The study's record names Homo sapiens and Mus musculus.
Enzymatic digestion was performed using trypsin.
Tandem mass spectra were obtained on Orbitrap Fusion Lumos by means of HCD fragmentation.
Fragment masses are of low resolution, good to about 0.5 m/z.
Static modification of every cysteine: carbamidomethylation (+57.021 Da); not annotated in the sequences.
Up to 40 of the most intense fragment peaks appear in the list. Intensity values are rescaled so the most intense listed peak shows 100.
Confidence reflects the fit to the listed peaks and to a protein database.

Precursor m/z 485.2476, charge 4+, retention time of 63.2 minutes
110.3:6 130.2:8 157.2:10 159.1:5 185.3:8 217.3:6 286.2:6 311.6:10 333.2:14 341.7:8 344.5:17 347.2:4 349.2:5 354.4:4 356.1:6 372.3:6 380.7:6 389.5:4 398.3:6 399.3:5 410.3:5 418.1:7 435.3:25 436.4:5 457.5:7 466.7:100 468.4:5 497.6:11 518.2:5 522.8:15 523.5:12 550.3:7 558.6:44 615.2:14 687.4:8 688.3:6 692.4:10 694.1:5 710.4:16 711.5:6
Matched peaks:
mz,ion
435.3,y3 +PYR
550.3,y4 +D
687.4,y5 +H
344.5,y5(2+)
522.8,y8(2+) +LPF
558.6,y9(2+) +A
615.2,y10(2+) +L
710.4,b6
157.2,y1-18
692.4,b6-18
466.7,y7(2+) or y11-18(3+)
159.1,immonium W
436.4,y3 isotope
711.5,b6 isotope
Shortlist: {"ELHGSWLALPFHDPYR": 0.99}
Chemical formula: C92H128N24O23
Matched intensity: 62%
Bonds covered: 6 of 15
Protein: Nucleoredoxin-like protein 2 (Nxnl2, Q9D531)
Position in protein: 85-100
Organism: Mus musculus
Observed mass: 1936.961 Da
Residues the ladder does not order: E1-W6, L9-F11, P14-R16